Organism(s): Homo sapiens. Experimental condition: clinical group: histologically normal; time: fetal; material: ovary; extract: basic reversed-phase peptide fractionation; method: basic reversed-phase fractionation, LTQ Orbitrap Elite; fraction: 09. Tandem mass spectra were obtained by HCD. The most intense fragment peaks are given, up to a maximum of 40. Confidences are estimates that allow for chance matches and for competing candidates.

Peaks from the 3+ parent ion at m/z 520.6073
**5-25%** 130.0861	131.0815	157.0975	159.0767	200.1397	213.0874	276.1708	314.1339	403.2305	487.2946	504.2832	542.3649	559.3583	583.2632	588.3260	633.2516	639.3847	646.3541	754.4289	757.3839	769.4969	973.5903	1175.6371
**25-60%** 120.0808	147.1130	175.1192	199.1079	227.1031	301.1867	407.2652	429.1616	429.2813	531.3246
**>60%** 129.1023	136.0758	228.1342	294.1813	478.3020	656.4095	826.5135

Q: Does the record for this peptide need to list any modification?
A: No, there is none to report.

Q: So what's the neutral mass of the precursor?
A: 1558.800 Da, calculated as (m/z − 1.00728) × 3.

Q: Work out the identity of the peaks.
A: y1 147.1130, y3 301.1867, y4 429.2813, y5 542.3649, y6 656.4095, y7 769.4969, y8 826.5135, y9 973.5903, y9^2 487.2946, y11 1175.6371, y11^2 588.3260, b2 159.0767, y1-18 129.1023, y1-17 130.0861, y6-17 639.3847, a2 131.0815, a3 228.1342, int(PE-28) 199.1079, int(PE) 227.1031, int(SPE) 314.1339, int(PESD) 429.1616, int(PESDFG) 633.2516, imm(F) 120.0808

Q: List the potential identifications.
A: ASPESDFGINLKGPK
Estimated confidence: 0.99